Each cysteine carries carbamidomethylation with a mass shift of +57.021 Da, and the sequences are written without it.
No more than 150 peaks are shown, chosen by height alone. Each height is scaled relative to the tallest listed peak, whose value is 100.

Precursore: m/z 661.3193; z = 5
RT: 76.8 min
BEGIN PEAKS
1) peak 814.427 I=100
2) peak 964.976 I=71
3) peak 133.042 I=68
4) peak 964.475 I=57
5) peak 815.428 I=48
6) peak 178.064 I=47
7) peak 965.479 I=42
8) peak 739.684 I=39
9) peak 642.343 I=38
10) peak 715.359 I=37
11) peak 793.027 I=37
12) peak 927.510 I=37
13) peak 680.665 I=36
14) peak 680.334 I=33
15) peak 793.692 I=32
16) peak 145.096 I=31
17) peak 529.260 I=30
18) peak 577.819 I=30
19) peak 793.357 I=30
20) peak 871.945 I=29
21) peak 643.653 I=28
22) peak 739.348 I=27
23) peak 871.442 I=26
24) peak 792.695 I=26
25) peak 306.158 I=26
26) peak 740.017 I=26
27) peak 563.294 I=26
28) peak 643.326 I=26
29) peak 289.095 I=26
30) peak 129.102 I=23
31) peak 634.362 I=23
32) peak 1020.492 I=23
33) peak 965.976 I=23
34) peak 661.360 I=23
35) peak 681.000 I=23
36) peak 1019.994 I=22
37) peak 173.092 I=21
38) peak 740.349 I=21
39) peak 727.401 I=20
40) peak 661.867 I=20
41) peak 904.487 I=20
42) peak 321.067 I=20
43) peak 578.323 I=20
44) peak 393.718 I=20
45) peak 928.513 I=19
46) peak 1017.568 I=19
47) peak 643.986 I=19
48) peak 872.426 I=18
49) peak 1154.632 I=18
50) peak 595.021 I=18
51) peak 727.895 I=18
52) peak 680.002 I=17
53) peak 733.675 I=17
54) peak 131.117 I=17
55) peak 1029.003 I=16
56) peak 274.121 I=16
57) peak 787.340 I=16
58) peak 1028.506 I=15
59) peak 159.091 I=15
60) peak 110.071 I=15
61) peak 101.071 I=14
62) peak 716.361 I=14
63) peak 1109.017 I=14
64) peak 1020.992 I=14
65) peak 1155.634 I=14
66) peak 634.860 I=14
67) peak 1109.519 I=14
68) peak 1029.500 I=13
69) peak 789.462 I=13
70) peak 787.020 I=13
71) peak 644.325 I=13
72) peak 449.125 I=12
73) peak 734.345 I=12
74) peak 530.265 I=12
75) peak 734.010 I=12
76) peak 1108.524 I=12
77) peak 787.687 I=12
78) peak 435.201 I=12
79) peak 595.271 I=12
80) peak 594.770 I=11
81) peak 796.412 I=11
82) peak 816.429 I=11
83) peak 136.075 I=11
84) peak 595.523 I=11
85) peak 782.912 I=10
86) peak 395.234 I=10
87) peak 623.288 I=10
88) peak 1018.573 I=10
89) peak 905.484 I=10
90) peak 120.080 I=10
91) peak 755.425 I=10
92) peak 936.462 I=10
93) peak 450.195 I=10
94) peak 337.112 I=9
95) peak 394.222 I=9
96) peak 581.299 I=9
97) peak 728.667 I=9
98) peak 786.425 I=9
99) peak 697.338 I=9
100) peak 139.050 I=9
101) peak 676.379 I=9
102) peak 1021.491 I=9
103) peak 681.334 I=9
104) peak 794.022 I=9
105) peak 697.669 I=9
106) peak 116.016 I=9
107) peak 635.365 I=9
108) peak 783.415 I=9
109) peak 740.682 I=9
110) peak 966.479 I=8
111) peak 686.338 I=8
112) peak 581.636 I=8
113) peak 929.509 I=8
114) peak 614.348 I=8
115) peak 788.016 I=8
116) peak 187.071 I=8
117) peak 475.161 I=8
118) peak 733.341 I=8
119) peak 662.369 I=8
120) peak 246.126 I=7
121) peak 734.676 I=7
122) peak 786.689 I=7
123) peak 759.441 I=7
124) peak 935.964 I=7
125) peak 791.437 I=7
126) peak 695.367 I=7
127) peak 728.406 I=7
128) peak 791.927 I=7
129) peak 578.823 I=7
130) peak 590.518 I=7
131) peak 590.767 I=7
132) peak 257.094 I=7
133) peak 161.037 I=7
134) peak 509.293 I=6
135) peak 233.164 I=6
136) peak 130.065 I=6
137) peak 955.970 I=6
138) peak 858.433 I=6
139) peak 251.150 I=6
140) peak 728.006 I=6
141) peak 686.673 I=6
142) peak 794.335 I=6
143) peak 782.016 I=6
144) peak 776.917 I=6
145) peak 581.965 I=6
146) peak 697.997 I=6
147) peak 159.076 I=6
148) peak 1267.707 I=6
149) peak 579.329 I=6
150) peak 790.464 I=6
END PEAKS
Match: TALKEDGVLCCQGECQWLHLDLIKEMR (confidence 99%)
Modified residues: only the fixed ones
Molecular formula: C140H228N40O44S4
Calculated monoisotopic mass: 3301.5716 Da
Error: -3.5 ppm
Explained intensity: 65%
Bond coverage: 20 of 26
Protein's organism: Homo sapiens
Ion assignments: 306.16 y2, 435.20 y3, 563.29 y4, 676.38 y5, 789.46 y6, 395.23 y6++, 904.49 y7, 1017.57 y8, 509.29 y8++, 1154.63 y9, 577.82 y9++, 1267.71 y10, 634.36 y10++, 727.40 y11++, 791.44 y12++, 871.44 y13++, 581.30 y13+++, 935.96 y14++, 964.48 y15++, 643.33 y15+++, 1028.51 y16++, 1108.52 y17++, 739.35 y17+++, 792.70 y18+++, 173.09 b2, 715.36 b7, 814.43 b8, 927.51 b9, 782.91 y12-NH3++, 955.97 y15-NH3++, 1019.99 y16-NH3++, 796.41 b8-H2O, 145.10 a2, 159.08 GE-CO internal, 187.07 GE internal, 246.13 LC-CO internal, 251.15 LH internal, 274.12 LC internal, 289.10 CQ internal, 321.07 CC internal, 449.13 CCQ internal, 475.16 CQGE internal, 101.07 imm Q, 110.07 imm H, 133.04 imm C(cam), 159.09 imm W, 578.32 y9++ iso1, 578.82 y9++ iso2, 579.33 y9++ iso3, 581.64 y13+++ iso1, 581.97 y13+++ iso2, 634.86 y10++ iso1, 635.37 y10++ iso2, 716.36 b7 iso1, 739.68 y17+++ iso1, 740.02 y17+++ iso2, 740.35 y17+++ iso3, 783.42 y12-NH3++ iso1, 790.46 y6 iso1, 793.03 y18+++ iso1, 793.36 y18+++ iso2, 793.69 y18+++ iso3, 815.43 b8 iso1, 816.43 b8 iso2, 871.95 y13++ iso1, 905.48 y7 iso1, 928.51 b9 iso1, 929.51 b9 iso2, 936.46 y14++ iso1, 964.98 y15++ iso1, 965.48 y15++ iso2, 965.98 y15++ iso3, 1018.57 y8 iso1, 1020.49 y16-NH3++ iso1, 1020.99 y16-NH3++ iso2, 1021.49 y16-NH3++ iso3, 1029.00 y16++ iso1, 1029.50 y16++ iso2, 1109.02 y17++ iso1, 1109.52 y17++ iso2, 1155.63 y9 iso1

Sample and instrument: The sample is from Homo sapiens. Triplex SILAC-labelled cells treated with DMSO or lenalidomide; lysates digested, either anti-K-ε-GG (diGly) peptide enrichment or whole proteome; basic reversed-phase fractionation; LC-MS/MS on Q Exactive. The sample: extract: whole proteome; method: triplex SILAC (light/medium/heavy), basic reversed-phase fractionation, Q Exactive; silac mix: light lenalidomide 1 uM, medium lenalidomide 10 uM, heavy DMSO; fraction: 17. Digestion enzyme: trypsin. The method of fragmentation was HCD.